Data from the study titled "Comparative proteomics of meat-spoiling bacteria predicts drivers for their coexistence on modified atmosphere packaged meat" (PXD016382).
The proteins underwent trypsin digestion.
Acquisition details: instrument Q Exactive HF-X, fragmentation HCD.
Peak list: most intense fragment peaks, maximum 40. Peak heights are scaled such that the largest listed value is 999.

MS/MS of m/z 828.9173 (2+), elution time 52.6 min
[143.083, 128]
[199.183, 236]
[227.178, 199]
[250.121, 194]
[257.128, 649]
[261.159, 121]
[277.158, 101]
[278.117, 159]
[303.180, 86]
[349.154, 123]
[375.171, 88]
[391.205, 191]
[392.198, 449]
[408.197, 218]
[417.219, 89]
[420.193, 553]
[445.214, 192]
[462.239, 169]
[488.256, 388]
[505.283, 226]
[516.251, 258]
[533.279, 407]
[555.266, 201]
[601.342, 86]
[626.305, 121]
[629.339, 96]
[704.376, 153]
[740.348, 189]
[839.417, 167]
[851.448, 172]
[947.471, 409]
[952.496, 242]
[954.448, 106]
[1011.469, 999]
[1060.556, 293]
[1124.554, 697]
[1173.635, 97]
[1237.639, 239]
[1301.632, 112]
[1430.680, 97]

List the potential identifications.
AANYLIGDVNAFM(ox)NK [0.99]

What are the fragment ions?
143.083 is b2; 250.121 is int NY-CO; 257.128 is b3; 261.159 is y2; 277.158 is int YL; 278.117 is int NY; 349.154 is int ANY; 391.205 is int NYL; 392.198 is a4; 408.197 is y3; 420.193 is b4; 462.239 is int ANYL; 505.283 is a5; 516.251 is b5-NH3; 533.279 is b5; 555.266 is y4; 626.305 is y5; 629.339 is b6-NH3; 740.348 is y6; 839.417 is y7; 947.471 is y9-CH4SO; 954.448 is y8; 1011.469 is y9; 1060.556 is y10-CH4SO; 1124.554 is y10; 1173.635 is y11-CH4SO; 1237.639 is y11
Likely interfering peptide: LLEDSFTFSSQVGAR, 2+, precursor 828.92. Ions: 227.178 is b2; 303.180 is y3; 704.376 is y7; 851.448 is y8; 952.496 is y9; 1301.632 is y12; 1430.680 is y13